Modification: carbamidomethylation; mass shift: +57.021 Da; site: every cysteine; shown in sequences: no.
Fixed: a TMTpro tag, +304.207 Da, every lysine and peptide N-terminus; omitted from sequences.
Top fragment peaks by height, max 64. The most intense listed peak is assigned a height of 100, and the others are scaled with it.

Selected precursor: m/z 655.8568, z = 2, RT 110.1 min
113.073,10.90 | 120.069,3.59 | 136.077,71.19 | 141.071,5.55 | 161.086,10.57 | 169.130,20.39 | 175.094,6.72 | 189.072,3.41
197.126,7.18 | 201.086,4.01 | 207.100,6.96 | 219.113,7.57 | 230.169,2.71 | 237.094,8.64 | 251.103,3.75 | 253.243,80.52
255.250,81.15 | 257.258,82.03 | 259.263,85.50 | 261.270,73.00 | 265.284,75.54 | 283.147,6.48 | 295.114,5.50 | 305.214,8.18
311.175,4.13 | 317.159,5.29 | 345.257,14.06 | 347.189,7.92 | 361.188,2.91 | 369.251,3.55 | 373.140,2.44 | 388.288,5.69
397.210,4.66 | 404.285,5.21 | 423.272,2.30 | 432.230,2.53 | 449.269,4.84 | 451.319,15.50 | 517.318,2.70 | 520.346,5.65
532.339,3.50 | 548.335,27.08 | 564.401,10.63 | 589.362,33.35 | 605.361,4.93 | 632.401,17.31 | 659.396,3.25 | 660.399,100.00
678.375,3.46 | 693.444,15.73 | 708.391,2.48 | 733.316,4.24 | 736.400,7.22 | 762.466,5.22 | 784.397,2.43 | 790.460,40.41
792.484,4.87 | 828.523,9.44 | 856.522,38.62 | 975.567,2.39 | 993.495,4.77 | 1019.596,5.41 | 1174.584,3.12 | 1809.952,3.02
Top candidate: VGAGAPVYMAA
Probability: 98%
PTMs: only the fixed ones
Chemical formula: C53[13C]7H96N12[15N]2O16S
Matched intensity: 26%
Cleavages seen: 6 of 10
Residues the ladder does not order: G2-A3, P6-V7, M9-A11
Matched peaks: 136.077: imm. Y, 305.214: tag ion, 404.285: b1, 532.339: b3, 589.362: b4, 632.401: a5, 660.399: b5, 828.523: a7, 856.522: b7, 1019.596: b8

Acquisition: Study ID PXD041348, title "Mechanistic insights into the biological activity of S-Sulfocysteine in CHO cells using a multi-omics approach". The sample derives from Cricetulus griseus. Experimental condition: run type: fraction series; strain: CHO-K1 GS; material: cells; extract: tryptic peptides, high pH reversed-phase fraction; fraction: fraction 2. The sample was digested using trypsin. Measurements were performed with timsTOF Pro as the instrument.